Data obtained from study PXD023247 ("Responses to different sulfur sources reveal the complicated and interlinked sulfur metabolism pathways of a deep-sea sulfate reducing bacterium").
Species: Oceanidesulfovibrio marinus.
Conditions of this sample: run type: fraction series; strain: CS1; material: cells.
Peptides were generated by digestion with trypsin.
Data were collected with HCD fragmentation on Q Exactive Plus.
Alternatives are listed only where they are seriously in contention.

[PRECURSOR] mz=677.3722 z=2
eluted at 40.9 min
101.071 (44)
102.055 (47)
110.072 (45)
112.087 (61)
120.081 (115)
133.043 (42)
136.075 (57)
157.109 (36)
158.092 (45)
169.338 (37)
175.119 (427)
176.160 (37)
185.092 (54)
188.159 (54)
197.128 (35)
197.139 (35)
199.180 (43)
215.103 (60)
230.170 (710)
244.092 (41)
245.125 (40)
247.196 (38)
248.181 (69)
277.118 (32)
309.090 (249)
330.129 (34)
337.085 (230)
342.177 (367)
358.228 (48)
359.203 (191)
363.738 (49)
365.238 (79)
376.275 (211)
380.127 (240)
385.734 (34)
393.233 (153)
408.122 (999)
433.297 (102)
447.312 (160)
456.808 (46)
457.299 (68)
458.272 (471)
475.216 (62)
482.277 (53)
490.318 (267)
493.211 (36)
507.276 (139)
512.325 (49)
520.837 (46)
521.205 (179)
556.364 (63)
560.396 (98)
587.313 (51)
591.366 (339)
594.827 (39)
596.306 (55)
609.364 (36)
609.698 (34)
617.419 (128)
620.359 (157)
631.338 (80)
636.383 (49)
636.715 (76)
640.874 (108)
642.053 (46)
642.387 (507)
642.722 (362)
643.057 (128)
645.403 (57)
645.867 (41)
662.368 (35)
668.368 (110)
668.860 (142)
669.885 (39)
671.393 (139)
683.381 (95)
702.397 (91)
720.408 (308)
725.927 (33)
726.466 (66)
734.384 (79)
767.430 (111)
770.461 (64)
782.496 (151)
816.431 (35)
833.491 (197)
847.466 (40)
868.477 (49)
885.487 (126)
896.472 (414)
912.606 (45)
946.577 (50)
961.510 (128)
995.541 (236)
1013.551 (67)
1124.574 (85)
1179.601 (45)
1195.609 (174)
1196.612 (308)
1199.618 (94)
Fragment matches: 175.12: y1 +R; 359.20: y3 +PS; 458.27: y4 +V; 587.31: y5 +E; 734.38: y6 +F; 847.47: y7 +L; 961.51: y8 +N; 393.23: b1 +[+229.1629]-Y; 507.28: b2 +N; 620.36: b3 +L; 767.43: b4 +F; 896.47: b5 +E; 995.54: b6 +V; 157.11: y1-H2O; 158.09: y1-NH3; 245.13: y2-NH3; 342.18: y3-NH3; 365.24: a1; 868.48: a5; 668.37: parent-H2O²⁺; 668.86: parent-NH3²⁺; 102.06: imm(E); 112.09: imm(R-NH3); 120.08: imm(F); 136.08: imm(Y); 230.17: tag ion
Peptide matches: {"[+229.1629]-YNLFEVPSR": 0.99}
Theoretical neutral mass: 1352.7291 Da; Mass error: +0.5 ppm; Bonds covered: 7 of 8; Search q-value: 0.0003; Protein: Universal stress protein (DQK91_03700, A0A6P1ZKZ7); Residues: 47-55; Observed mass: 1352.730 Da; Residues the ladder does not order: P7-S8